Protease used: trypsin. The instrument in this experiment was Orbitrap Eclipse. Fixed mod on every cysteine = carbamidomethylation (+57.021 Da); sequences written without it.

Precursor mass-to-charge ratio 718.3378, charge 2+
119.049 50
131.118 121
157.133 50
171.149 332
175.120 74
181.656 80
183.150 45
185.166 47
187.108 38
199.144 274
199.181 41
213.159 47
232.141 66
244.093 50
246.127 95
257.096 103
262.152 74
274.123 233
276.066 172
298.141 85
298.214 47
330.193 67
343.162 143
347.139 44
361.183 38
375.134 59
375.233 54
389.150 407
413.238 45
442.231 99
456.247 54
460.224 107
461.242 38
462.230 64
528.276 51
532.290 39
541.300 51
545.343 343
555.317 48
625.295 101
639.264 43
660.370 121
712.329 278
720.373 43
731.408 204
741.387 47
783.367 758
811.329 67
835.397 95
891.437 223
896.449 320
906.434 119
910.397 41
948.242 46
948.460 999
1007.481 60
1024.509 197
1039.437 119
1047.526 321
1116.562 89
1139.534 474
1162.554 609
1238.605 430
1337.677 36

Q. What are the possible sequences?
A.
1. LCDVGCADGLLSR, probability 99%

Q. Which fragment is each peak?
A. 175.12 = y1; 244.09 = internal ADG; 246.13 = a2; 262.15 = y2; 274.12 = b2; 375.13 = internal CDV; 375.23 = y3; 389.15 = b3; 545.34 = y5; 660.37 = y6; 731.41 = y7; 891.44 = y8; 948.46 = y9; 1047.53 = y10; 1162.55 = y11
Probably mixed in: VVVDQIASYTEGR, 2+, precursor 718.87. Ions: 199.14 = b2; 232.14 = y2; 298.21 = b3; 361.18 = y3; 413.24 = b4; 462.23 = y4; 541.30 = b5; 625.30 = y5; 712.33 = y6; 783.37 = y7; 896.45 = y8; 1024.51 = y9; 1139.53 = y10; 1238.61 = y11; 1337.68 = y12